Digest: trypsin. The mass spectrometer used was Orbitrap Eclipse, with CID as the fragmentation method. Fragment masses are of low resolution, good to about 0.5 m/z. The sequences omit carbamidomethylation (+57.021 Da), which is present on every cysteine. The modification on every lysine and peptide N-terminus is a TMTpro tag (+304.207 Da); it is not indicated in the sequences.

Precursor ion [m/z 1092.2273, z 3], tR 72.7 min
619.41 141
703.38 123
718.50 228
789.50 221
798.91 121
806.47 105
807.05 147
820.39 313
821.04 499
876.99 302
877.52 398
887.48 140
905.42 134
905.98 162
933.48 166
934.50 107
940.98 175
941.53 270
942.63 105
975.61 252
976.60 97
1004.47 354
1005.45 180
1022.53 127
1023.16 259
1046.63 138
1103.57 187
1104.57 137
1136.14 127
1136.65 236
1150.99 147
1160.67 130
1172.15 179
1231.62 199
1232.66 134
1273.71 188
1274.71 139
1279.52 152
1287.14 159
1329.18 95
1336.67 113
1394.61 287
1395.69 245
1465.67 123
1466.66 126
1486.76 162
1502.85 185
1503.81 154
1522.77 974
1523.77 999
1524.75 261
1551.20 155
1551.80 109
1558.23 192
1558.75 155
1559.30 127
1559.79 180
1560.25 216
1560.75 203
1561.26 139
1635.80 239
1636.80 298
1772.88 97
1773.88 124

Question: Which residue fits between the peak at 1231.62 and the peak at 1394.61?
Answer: The spacing comes out at 162.99. That corresponds to tyrosine (Y), residue mass 163.06.

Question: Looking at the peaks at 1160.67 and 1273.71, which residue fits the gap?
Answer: Taking the difference yields 113.04, in agreement with leucine or isoleucine (L/I), residue mass 113.08.

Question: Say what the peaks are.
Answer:
- y6+, 703.38
- y8+, 933.48
- y9+, 1004.47
- y10+, 1103.57
- y11+, 1231.62
- y12+, 1394.61
- y13+, 1465.67
- y14+, 1522.77
- y15+, 1635.80
- y16+, 1772.88
- b3+, 619.41
- b4+, 718.50
- b5+, 789.50
- b7+, 975.61
- b8+, 1046.63
- b10+, 1160.67
- b11+, 1273.71
- b13+, 1502.85
- b14++, 820.39
- b15++, 876.99
- b16++, 905.98
- b17++, 940.98
- b18++, 1022.53
- b20++, 1136.14
- b23++, 1287.14
- y8+ isotope, 934.50
- b7+ isotope, 976.60
- y9+ isotope, 1005.45
- y10+ isotope, 1104.57
- y11+ isotope, 1232.66
- b11+ isotope, 1274.71
- y12+ isotope, 1395.69
- y13+ isotope, 1466.66
- b13+ isotope, 1503.81
- y14+ isotope, 1523.77
- y15+ isotope, 1636.80
- y16+ isotope, 1773.88

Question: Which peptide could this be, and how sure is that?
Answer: TNVVAGEAGGITQHIGAYQVATEVNGEER
Estimated probability: 0.99

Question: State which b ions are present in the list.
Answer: b3, b4, b5, b7, b8, b10, b11, b13, b14, b15, b16, b17, b18, b20 and b23.